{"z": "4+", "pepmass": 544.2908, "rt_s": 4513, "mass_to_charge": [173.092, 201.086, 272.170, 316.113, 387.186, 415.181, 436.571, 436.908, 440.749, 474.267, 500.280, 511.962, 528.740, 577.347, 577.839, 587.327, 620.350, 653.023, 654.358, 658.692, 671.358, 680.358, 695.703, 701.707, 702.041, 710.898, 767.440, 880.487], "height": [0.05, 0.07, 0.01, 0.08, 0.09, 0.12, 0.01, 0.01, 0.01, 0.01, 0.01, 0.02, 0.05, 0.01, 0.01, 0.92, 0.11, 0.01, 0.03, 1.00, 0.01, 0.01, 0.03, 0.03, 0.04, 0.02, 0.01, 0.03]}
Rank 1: AEDVPEIISEHLVGGKPVER (90%)
Elemental formula: C95H156N26O32
Calculated mass: 2173.1379 Da
Error: -1.7 ppm
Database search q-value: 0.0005
Measured neutral mass: 2173.134 Da
Order not fixed by the main ion series: P5-E6, S9-K16, P17-R20
Interpreted peaks: 173.092 a2, 201.086 b2, 316.113 b3, 387.186 a4, 415.181 b4, 436.571 y12^3, 436.908 y12^3+i, 474.267 y13^3, 500.280 y4, 511.962 y14^3, 587.327 y16^3, 620.350 y17^3, 654.358 y12^2, 658.692 y18^3, 701.707 y19^3, 702.041 y19^3+i, 710.898 y13^2, 767.440 y14^2, 880.487 y16^2

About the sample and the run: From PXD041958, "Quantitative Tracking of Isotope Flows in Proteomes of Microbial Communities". The study develops a proteomic stable isotope probing method that identifies and quantifies 15N incorporation into thousands of proteins from microbial community samples. It was validated with acid mine drainage biofilm standards of known 15N enrichment and then used to follow 15N flow from established into regrowing biofilms over time. These runs are repeat injections of one dynamic SIP sample at the first time point. Chemoautotrophic acid mine drainage biofilms grown in laboratory bioreactors with (15NH4)2SO4 as nitrogen source; whole-cell protein extract digested and analysed by LC-MS/MS on an LTQ Orbitrap Velos with Orbitrap MS2. The sample: organism: acid mine drainage microbial community; material: biofilm; time: time point 0; setting: laboratory bioreactor, 40 °C, aerobic. The digestion used trypsin. How were the spectra acquired? On LTQ Orbitrap Velos, using CID.